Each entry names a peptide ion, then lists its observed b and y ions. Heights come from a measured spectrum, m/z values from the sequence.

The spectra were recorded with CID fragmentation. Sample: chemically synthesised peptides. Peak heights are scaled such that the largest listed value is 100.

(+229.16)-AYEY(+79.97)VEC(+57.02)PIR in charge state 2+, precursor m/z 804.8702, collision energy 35
    [288.203, 2] "y2"
    [301.207, 32] "b1"
    [385.256, 30] "y3"
    [387.202, 2] "y6 2+"
    [464.271, 22] "b2"
    [545.286, 100] "y4"
    [593.313, 37] "b3"
    [654.770, 4] "y9 2+"
    [674.329, 11] "y5"
    [773.397, 42] "y6"
    [836.343, 17] "b4"
    [935.411, 22] "b5"
    [1016.427, 25] "y7"
    [1064.454, 94] "b6"
    [1145.470, 16] "y8"
    [1224.485, 39] "b7"
    [1308.533, 35] "y9"
    [1434.621, 21] "b9"

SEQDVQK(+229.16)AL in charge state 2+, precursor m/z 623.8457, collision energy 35
    [217.082, 1] "b2"
    [345.140, 4] "b3"
    [460.167, 6] "b4"
    [515.808, 19] "y7 2+"
    [522.780, 76] "b7 2+"
    [558.298, 100] "b8 2+"
    [559.236, 42] "b5"
    [560.397, 31] "y3"
    [580.330, 4] "y8 2+"
    [687.294, 9] "b6"
    [688.456, 46] "y4"
    [787.524, 5] "y5"
    [902.551, 6] "y6"
    [1030.609, 1] "y7"
    [1044.552, 1] "b7"

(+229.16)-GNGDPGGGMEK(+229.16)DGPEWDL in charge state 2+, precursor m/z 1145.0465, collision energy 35
    [401.235, 2] "b2"
    [458.256, 3] "b3"
    [573.283, 100] "b4"
    [716.325, 8] "y6"
    [727.357, 2] "b6"
    [729.874, 3] "b11 2+"
    [784.379, 2] "b7"
    [787.388, 46] "b12 2+"
    [815.898, 4] "b13 2+"
    [841.400, 1] "b8"
    [858.909, 1] "y14 2+"
    [864.425, 2] "b14 2+"
    [928.946, 20] "b15 2+"
    [972.441, 2] "b9"
    [1001.954, 28] "y17 2+"
    [1021.986, 7] "b16 2+"
    [1079.499, 69] "b17 2+"
    [1101.483, 7] "b10"
    [1188.610, 6] "y8"
    [1317.652, 1] "y9"
    [1458.741, 2] "b11"
    [1505.714, 2] "y11"
    [1562.736, 3] "y12"
    [1573.768, 21] "b12"
    [1630.790, 1] "b13"
    [1716.810, 74] "y14"
    [1888.859, 1] "y16"

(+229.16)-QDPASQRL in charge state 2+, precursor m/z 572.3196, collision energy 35
    [358.229, 3] "b1"
    [473.256, 100] "b2"
    [506.772, 7] "b7 2+"
    [641.346, 3] "b4"
    [671.383, 92] "y6"
    [728.378, 2] "b5"
    [786.410, 2] "y7"
    [856.436, 2] "b6"

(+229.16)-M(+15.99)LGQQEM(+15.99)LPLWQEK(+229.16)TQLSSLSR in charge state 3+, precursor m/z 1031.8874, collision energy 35
    [846.468, 50] "y12 2+"
    [951.536, 100] "y14 2+"
    [1302.686, 50] "y20 2+"
    [1359.228, 100] "y21 2+"

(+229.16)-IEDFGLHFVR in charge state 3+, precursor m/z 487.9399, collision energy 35
    [175.119, 3] "y1"
    [274.187, 3] "y2"
    [279.661, 17] "y4 2+"
    [336.203, 4] "y5 2+"
    [343.254, 1] "b1"
    [364.714, 7] "y6 2+"
    [421.256, 18] "y3"
    [438.248, 100] "y7 2+"
    [472.297, 2] "b2"
    [521.282, 9] "b7 2+"
    [558.315, 19] "y4"
    [587.324, 77] "b3"
    [594.816, 3] "b8 2+"
    [644.350, 2] "b9 2+"
    [671.399, 2] "y5"
    [728.420, 3] "y6"
    [734.392, 3] "b4"
    [791.414, 10] "b5"
    [904.498, 6] "b6"

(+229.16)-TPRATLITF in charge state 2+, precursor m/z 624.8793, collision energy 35
    [267.134, 20] "y2"
    [328.208, 2] "b4 2+"
    [331.218, 12] "b1"
    [378.732, 6] "b5 2+"
    [380.218, 1] "y3"
    [428.271, 3] "b2"
    [435.274, 21] "b6 2+"
    [459.774, 10] "y8 2+"
    [491.816, 60] "b7 2+"
    [493.302, 16] "y4"
    [542.340, 100] "b8 2+"
    [584.372, 4] "b3"
    [594.350, 9] "y5"
    [655.409, 1] "b4"
    [756.457, 3] "b5"
    [821.488, 1] "y7"
    [869.541, 13] "b6"
    [918.541, 35] "y8"
    [982.625, 29] "b7"
    [1083.672, 5] "b8"

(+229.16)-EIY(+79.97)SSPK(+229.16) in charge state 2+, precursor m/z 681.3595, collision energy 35
    [359.213, 57] "b1"
    [376.276, 46] "y1"
    [445.715, 3] "y5 2+"
    [472.297, 31] "b2"
    [473.328, 100] "y2"
    [502.257, 7] "y6 2+"
    [560.361, 18] "y3"
    [647.393, 24] "y4"
    [715.327, 14] "b3"
    [802.359, 11] "b4"
    [889.391, 24] "b5"
    [890.422, 35] "y5"
    [986.443, 23] "b6"
    [1003.506, 50] "y6"

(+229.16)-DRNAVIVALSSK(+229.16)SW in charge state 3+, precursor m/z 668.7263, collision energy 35
    [205.097, 2] "y1"
    [251.153, 1] "b2 2+"
    [292.129, 7] "y2"
    [308.174, 3] "b3 2+"
    [343.693, 6] "b4 2+"
    [345.197, 4] "b1"
    [393.227, 20] "b5 2+"
    [412.229, 2] "y5 2+"
    [449.769, 26] "b6 2+"
    [468.771, 3] "y6 2+"
    [499.303, 43] "b7 2+"
    [504.290, 1] "y7 2+"
    [534.822, 100] "b8 2+"
    [553.824, 1] "y8 2+"
    [591.364, 65] "b9 2+"
    [634.880, 27] "b10 2+"
    [649.387, 17] "y3"
    [678.396, 8] "b11 2+"
    [686.378, 2] "b4"
    [736.419, 44] "y4"
    [785.447, 11] "b5"
    [823.451, 83] "y5"
    [830.491, 7] "y13 2+"
    [857.025, 41] "b12 2+"
    [898.531, 16] "b6"
    [900.541, 13] "b13 2+"
    [936.535, 30] "y6"
    [997.599, 10] "b7"
    [1007.572, 22] "y7"
    [1068.636, 15] "b8"
    [1106.641, 8] "y8"
    [1181.720, 5] "b9"
    [1219.725, 2] "y9"

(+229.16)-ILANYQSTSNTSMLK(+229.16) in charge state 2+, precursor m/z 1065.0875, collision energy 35
    [343.254, 37] "b1"
    [376.276, 48] "y1"
    [456.338, 61] "b2"
    [489.360, 34] "y2"
    [527.375, 50] "b3"
    [620.400, 24] "y3"
    [641.418, 72] "b4"
    [663.350, 1] "y10 2+"
    [707.432, 40] "y4"
    [801.903, 4] "y12 2+"
    [804.482, 61] "b5"
    [808.480, 33] "y5"
    [837.422, 2] "y13 2+"
    [893.964, 1] "y14 2+"
    [922.523, 31] "y6"
    [932.540, 83] "b6"
    [1009.555, 63] "y7"
    [1019.572, 39] "b7"
    [1110.603, 44] "y8"
    [1120.620, 21] "b8"
    [1197.635, 100] "y9"
    [1207.652, 14] "b9"
    [1321.695, 19] "b10"
    [1325.693, 65] "y10"
    [1422.743, 12] "b11"
    [1488.757, 50] "y11"
    [1509.775, 15] "b12"
    [1602.799, 52] "y12"
    [1640.815, 16] "b13"
    [1673.837, 50] "y13"
    [1753.899, 29] "b14"
    [1786.921, 47] "y14"

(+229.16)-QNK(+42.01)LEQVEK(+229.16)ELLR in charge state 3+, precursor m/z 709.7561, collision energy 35
    [288.203, 5] "y2"
    [321.692, 16] "b3 2+"
    [358.229, 15] "b1"
    [378.234, 11] "b4 2+"
    [401.287, 19] "y3"
    [442.756, 5] "b5 2+"
    [444.297, 44] "y5 2+"
    [472.272, 10] "b2"
    [506.785, 4] "b6 2+"
    [508.819, 8] "y6 2+"
    [530.330, 9] "y4"
    [556.319, 9] "b7 2+"
    [558.353, 18] "y7 2+"
    [620.840, 6] "b8 2+"
    [622.382, 50] "y8 2+"
    [642.377, 44] "b3"
    [686.904, 17] "y9 2+"
    [743.446, 15] "y10 2+"
    [755.461, 23] "b4"
    [799.469, 35] "b9 2+"
    [828.498, 23] "y11 2+"
    [863.991, 100] "b10 2+"
    [884.504, 40] "b5"
    [885.520, 81] "y12 2+"
    [887.588, 18] "y5"
    [920.533, 67] "b11 2+"
    [977.075, 73] "b12 2+"
    [1012.562, 15] "b6"
    [1016.630, 12] "y6"
    [1111.631, 7] "b7"
    [1115.699, 6] "y7"
    [1240.673, 10] "b8"
    [1243.757, 11] "y8"
    [1372.800, 4] "y9"

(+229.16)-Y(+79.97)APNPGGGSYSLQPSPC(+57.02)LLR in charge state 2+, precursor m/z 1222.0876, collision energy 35
    [401.287, 1] "y3"
    [473.200, 20] "b1"
    [544.237, 16] "b2"
    [561.318, 2] "y4"
    [641.290, 5] "b3"
    [658.370, 19] "y5"
    [710.866, 1] "y12 2+"
    [739.377, 1] "y13 2+"
    [745.403, 4] "y6"
    [755.333, 62] "b4"
    [842.455, 100] "y7"
    [844.925, 7] "y16 2+"
    [852.385, 3] "b5"
    [901.946, 2] "y17 2+"
    [909.407, 6] "b6"
    [950.473, 3] "y18 2+"
    [966.428, 8] "b7"
    [970.514, 26] "y8"
    [985.991, 4] "y19 2+"
    [1023.450, 9] "b8"
    [1083.598, 13] "y9"
    [1110.482, 3] "b9"
    [1170.630, 20] "y10"
    [1273.545, 5] "b10"
    [1333.693, 11] "y11"
    [1360.577, 2] "b11"
    [1420.725, 6] "y12"
    [1473.661, 4] "b12"
    [1477.747, 10] "y13"
    [1534.768, 9] "y14"
    [1591.790, 4] "y15"
    [1601.720, 58] "b13"
    [1688.842, 62] "y16"
    [1785.805, 3] "b15"
    [1802.885, 2] "y17"
    [1882.857, 8] "b16"
    [1899.938, 27] "y18"
    [1970.975, 10] "y19"